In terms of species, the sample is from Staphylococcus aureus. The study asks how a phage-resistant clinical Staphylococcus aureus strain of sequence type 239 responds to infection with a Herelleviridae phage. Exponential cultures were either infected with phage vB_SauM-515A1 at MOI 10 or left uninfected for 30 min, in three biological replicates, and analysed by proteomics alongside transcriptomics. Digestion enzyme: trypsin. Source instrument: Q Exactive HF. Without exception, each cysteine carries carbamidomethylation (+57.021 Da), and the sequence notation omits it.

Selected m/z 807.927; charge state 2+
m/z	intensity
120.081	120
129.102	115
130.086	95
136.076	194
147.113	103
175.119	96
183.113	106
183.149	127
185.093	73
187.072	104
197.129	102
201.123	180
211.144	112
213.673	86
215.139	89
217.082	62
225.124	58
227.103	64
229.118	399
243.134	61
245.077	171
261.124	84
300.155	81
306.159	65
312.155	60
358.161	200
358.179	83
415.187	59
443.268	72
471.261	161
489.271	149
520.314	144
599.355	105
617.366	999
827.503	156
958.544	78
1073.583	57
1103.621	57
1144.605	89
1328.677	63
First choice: LDELGEMPLPPYIK
Posterior probability: 0.99
Intensity explained: 75%
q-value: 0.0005
Taxon: Staphylococcus aureus
Residues the ladder does not order: L1-D2, G5-E6, P8-L9, P11-I13
Assignments:
  617.366 y5
  229.118 b2
  358.161 b3
  136.076 Y immonium
  201.123 a2
  245.077 int. DE
  471.261 y8-NH3++
  827.503 y7
  520.314 y4
  183.149 int. PL-CO
  129.102 y1-H2O
  211.144 int. PL
  187.072 int. GE
  147.113 y1
  130.086 y1-NH3
  1144.605 y10
  215.139 int. EL-CO
  261.124 int. PY
  358.179 int. PPY
  300.155 int. ELG
  958.544 y8
  217.082 int. DE-CO
  243.134 int. EL
  225.124 int. EL-H2O